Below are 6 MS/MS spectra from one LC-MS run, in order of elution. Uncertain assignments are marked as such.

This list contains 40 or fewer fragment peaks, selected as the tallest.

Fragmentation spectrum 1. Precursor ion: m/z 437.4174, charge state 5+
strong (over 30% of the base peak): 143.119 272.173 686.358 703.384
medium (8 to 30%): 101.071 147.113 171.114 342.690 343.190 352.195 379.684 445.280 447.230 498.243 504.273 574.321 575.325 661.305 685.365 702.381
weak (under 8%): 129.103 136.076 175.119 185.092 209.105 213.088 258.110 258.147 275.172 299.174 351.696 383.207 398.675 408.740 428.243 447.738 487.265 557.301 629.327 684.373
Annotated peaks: none
First choice: unassigned

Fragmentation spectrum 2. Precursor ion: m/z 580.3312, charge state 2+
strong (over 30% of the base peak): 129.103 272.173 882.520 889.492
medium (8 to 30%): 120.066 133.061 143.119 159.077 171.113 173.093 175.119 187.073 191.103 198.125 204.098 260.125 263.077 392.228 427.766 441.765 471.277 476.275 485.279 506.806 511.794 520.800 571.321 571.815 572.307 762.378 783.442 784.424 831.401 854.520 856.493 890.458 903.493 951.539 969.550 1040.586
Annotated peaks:
120.066	y1
191.103	y2
903.493	y9
783.442	b8
392.228	b8++
882.520	b9
441.765	b9++
969.550	b10
485.279	b10++
1040.586	b11
520.800	b11++
173.093	y2-H2O
260.125	y3-H2O
951.539	b10-H2O
476.275	b10-H2O++
511.794	b11-H2O++
854.520	a9
571.321	parent-H2O++
571.815	parent-NH3++
First choice: AGKALRDAVSAT, 0.75

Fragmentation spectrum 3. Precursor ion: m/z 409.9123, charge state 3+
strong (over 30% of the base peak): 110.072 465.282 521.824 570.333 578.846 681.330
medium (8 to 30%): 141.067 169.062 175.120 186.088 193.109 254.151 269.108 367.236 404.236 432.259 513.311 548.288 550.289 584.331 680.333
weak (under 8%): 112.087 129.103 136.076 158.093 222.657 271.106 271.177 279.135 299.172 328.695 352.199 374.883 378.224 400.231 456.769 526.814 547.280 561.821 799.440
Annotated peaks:
175.120	y1
432.259	y3
352.199	y5++
465.282	y7++
521.824	y8++
578.846	y9++
186.088	b2
299.172	b3
799.440	y6-NH3
400.231	y6-NH3++
456.769	y7-NH3++
513.311	y8-NH3++
570.333	y9-NH3++
169.062	b2-NH3
158.093	a2
271.177	a3
404.236	parent-NH3+++
112.087	imm R-NH3
First choice: ANLLLRDKER, 0.98
Molecular formula: C52H94N18O16
Precursor error: +4.5 ppm
Bonds covered: 6 of 9
Protein match: Maltodextrin phosphorylase (SAMN02745219_00188, A0A1M6AL29)
Location: 509-518

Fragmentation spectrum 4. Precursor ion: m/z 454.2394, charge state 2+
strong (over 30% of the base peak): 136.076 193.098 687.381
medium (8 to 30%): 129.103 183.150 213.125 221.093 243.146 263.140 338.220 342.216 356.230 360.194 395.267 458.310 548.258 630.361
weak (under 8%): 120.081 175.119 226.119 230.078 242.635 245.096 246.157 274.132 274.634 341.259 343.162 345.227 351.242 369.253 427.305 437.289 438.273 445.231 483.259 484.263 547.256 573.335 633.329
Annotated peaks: none
First choice: no confident match

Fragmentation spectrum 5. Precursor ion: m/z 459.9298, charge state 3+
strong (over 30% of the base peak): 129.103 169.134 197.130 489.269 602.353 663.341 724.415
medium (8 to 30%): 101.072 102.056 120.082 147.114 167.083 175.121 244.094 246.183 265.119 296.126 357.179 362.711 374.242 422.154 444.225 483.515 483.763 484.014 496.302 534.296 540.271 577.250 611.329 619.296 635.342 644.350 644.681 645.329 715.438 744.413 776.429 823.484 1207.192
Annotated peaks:
147.114	y1
246.183	y2
374.242	y3
489.269	y4
602.353	y5
715.438	y6
534.296	b4
663.341	b5
776.429	b6
129.103	y1-H2O
645.329	b5-H2O
635.342	a5
357.179	int(IDQ)
101.072	imm Q
102.056	imm E
First choice: KIYEEIIDQVK, 0.99
Molecular formula: C63H104N14O20
Precursor error: +9.0 ppm
Bonds covered: 7 of 10
Protein match: Transcriptional regulator, GntR family (SAMN02745219_01077, A0A1M6E072)
Location: 12-22

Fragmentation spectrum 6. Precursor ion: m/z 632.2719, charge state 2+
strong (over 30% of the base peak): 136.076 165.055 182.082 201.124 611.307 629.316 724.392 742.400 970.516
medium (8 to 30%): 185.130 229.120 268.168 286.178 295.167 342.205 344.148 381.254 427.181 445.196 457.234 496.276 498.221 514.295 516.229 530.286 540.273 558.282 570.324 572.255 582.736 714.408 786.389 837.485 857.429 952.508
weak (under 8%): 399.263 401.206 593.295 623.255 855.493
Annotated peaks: none
First choice: no reliable match

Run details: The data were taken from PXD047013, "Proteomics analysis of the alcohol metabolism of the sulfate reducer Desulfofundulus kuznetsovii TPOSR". Organism: Desulfofundulus sp. TPOSR. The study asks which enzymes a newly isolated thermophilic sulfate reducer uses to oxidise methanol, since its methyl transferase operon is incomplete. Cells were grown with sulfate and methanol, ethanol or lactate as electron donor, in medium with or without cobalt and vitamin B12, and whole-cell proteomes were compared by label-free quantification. Cell pellets sonicated in Tris-HCl, reduced (DTT), denatured (urea), alkylated (acrylamide), protein aggregation capture on magnetic beads, trypsin digestion, C8 cleanup; nanoLC C18 50 min gradient, Orbitrap Exploris 480 MS/MS, label-free quantification. Conditions of this sample: strain: TPOSR (DSM 110707); genome: GCF_011393055.1; material: cells; treatment: methanol (20 mM) as electron donor; time: mid-exponential phase. The digest was prepared with trypsin. Setup: Orbitrap Exploris 480, HCD.